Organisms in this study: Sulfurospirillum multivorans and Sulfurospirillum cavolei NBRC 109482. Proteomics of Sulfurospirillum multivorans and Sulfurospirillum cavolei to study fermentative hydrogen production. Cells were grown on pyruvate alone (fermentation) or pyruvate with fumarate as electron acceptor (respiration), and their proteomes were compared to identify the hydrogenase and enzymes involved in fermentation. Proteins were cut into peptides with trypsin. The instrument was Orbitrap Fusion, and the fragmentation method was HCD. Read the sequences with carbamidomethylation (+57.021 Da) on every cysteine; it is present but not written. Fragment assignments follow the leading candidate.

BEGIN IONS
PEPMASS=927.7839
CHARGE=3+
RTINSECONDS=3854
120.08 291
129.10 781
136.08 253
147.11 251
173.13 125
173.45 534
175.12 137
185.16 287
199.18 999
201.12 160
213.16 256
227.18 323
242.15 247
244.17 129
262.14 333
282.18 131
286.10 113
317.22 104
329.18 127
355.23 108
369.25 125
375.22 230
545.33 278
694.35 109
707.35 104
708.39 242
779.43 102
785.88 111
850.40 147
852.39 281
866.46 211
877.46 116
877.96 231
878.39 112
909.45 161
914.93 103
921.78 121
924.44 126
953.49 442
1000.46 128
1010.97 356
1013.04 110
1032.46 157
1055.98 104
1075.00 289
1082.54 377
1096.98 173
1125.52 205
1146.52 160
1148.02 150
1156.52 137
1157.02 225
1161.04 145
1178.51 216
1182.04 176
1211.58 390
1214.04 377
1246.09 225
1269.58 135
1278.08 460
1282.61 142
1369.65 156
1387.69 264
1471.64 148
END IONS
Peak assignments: 147.11 y1+ +K; 262.14 y2+ +D; 375.22 y3+ +I; 545.33 y5+ +GL; 708.39 y6+ +Y; 779.43 y7+ +A; 866.46 y8+ +S; 953.49 y9+ +S; 1082.54 y10+ +E; 1211.58 y11+ +E; 1282.61 y12+ +A; 1369.65 y13+ +S; 1156.52 y20++; 1214.04 y21++ +D; 1278.08 y22++ +K; 852.39 y22+++; 227.18 b2+ +II; 785.88 b13++; 850.40 b14++ +E; 914.93 b15++ +E; 129.10 y1-H2O+; 1148.02 y20-NH3++; 1182.04 y21-CH4SO++; 1246.09 y22-CH4SO++; 1269.58 y22-NH3++; 199.18 a2+; 921.78 parent-H2O+++; 120.08 imm. F; 136.08 imm. Y; 1157.02 y20++ iso1
Peptide: IIKDTERDFFM[Oxidation]SAEESSAYGLIDK
How sure: 0.99
Molecular formula: C122H189N29O43S | Calculated monoisotopic mass: 2780.3215 Da | Mass error: +3.0 ppm | Bonds covered: 15 of 23 | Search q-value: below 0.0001 | Protein's organism: Sulfurospirillum multivorans | Observed mass: 2780.330 Da